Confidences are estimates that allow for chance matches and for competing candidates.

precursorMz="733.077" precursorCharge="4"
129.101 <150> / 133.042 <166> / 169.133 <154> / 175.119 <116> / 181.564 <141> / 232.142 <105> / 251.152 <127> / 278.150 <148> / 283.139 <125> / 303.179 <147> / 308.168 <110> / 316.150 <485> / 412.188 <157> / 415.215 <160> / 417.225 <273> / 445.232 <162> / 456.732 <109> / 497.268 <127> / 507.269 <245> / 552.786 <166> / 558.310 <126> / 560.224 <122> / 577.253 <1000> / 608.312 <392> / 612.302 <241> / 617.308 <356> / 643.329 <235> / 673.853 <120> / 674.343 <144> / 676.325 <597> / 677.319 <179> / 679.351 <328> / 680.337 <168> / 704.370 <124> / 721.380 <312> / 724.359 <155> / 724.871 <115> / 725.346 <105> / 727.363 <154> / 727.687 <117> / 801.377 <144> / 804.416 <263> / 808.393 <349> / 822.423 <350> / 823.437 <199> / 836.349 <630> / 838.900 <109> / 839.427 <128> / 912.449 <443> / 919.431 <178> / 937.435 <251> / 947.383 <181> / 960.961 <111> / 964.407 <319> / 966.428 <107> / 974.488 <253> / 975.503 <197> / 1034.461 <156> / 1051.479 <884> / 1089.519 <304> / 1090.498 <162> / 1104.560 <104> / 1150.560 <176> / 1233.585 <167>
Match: LHGHLYTPGQEITNDC[Carbamidomethyl]EQC[Carbamidomethyl]VC[Carbamidomethyl]NAGR - 99%
Modified residues: carbamidomethylation on C16, carbamidomethylation on C19 and carbamidomethylation on C21
Molecular formula: C119H185N39O42S3
Theoretical neutral mass: 2928.2701 Da
Share of listed intensity explained: 44%
Backbone bonds with an ion: 19 of 24
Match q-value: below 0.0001
Protein match: Mucin-2 (MUC2, Q02817)
Location: 355-379
Measured neutral mass: 2928.279 Da
Order taken from the database: L1-H2, P8-Q10, N14-D15, C16-E17
Peak identities: 133.042 immonium C(cam), 175.119 y_1, 232.142 y_2, 251.152 b_2, 283.139 int. PGQ, 303.179 y_3, 308.168 b_3, 417.225 y_4, 445.232 b_4, 552.786 b_10^2, 558.310 b_5, 560.224 y_5-NH3, 577.253 y_5, 617.308 b_11^2, 673.853 b_12^2, 676.325 y_6, 721.380 b_6, 724.359 b_13^2, 804.416 b_7-H2O, 822.423 b_7, 836.349 y_7, 838.900 b_15^2, 947.383 y_8-NH3, 964.407 y_8, 1104.560 b_10, 1233.585 b_11

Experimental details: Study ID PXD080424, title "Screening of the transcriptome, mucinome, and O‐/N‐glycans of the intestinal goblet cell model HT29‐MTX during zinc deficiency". The sample analysed here came from Homo sapiens. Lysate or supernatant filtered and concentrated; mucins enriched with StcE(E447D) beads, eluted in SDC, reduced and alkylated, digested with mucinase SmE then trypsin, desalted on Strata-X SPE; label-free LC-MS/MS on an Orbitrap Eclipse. Proteins were digested with trypsin. Acquisition: HCD on Orbitrap Eclipse.